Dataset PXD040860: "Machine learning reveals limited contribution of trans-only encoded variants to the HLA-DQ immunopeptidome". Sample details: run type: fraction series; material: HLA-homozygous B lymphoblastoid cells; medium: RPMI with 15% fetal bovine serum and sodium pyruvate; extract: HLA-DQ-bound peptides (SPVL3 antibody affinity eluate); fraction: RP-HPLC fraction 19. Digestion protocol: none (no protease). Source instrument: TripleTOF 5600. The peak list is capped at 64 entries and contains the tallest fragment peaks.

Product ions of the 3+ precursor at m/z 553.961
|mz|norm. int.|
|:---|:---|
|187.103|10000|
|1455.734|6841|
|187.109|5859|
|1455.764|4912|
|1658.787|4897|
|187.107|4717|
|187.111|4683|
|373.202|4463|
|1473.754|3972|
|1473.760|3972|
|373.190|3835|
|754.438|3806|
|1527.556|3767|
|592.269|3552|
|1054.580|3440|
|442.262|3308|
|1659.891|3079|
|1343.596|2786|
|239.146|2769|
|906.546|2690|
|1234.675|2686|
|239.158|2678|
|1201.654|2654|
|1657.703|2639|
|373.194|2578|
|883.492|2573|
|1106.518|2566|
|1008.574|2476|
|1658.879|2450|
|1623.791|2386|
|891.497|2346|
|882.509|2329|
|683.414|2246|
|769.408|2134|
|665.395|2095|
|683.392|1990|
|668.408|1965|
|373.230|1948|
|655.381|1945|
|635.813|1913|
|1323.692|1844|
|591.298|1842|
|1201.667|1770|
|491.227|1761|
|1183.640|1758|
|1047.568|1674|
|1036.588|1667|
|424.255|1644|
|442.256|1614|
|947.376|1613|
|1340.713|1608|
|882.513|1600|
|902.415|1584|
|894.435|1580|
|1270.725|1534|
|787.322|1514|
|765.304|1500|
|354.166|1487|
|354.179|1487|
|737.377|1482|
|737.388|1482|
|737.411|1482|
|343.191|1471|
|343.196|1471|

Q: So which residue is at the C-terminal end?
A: It is alanine (A).

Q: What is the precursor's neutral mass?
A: Mass (neutral) 1658.861 Da, computed as (m/z − 1.00728) × 3.

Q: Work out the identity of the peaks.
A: 1455.764 is b14-H2O, 187.107 is y2, 1473.760 is b14, 754.438 is b7, 1054.580 is b10, 442.262 is b4, 1201.654 is b11, 882.509 is b8, 683.414 is b6, 665.395 is b6-H2O, 1183.640 is b11-H2O, 1036.588 is b10-H2O, 424.255 is b4-H2O, 737.388 is b14^2, 737.411 is b7-NH3, 343.196 is b3

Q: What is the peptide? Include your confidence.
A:
* VDKVIQAQTAFSANPA - very high

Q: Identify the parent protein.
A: Syntenin-1 (SDCBP, O00560), residues 12 to 27.

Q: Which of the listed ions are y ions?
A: y2.

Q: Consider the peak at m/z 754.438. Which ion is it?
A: It is b7 at m/z 754.438: the first 7 residues (VDKVIQA), charge 1+.

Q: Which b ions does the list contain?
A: b3, b4, b6, b7, b8, b10, b11 and b14.